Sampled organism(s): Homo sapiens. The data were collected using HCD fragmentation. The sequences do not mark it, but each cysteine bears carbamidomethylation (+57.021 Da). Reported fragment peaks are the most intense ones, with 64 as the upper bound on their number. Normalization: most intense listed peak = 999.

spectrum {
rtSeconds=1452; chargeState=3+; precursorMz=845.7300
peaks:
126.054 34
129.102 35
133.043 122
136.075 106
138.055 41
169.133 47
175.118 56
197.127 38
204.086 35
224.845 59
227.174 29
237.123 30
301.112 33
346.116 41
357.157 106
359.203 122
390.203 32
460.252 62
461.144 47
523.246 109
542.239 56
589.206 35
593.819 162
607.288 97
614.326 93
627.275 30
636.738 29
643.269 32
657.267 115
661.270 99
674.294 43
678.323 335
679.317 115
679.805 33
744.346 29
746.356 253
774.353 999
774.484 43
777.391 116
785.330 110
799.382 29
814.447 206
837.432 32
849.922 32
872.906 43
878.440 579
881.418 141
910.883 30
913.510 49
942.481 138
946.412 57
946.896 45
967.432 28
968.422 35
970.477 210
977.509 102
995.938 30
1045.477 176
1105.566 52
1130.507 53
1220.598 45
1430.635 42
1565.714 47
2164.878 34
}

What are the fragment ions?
[(359.203, "y3"), (460.252, "y4"), (607.288, "y5"), (678.323, "y6"), (777.391, "y7"), (878.440, "y8"), (977.509, "y9"), (1105.566, "y10"), (1220.598, "y11"), (1565.714, "y14"), (881.418, "y16++"), (661.270, "b5"), (774.353, "b6"), (970.477, "b8"), (1130.507, "b9"), (614.326, "y6-CH4SO"), (814.447, "y8-CH4SO"), (913.510, "y9-CH4SO"), (872.906, "y16-NH3++"), (746.356, "a6"), (942.481, "a8"), (169.133, "PV-CO internal"), (197.127, "PV internal"), (301.112, "GQD internal"), (346.116, "CGQ internal"), (357.157, "PVC internal"), (461.144, "CGQD internal"), (542.239, "PVCGQ internal"), (657.267, "PVCGQD internal"), (133.043, "imm. C(cam)")]

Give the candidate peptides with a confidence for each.
RQECSIPVCGQDQVTVAM(+15.99)TPRS, probability 0.99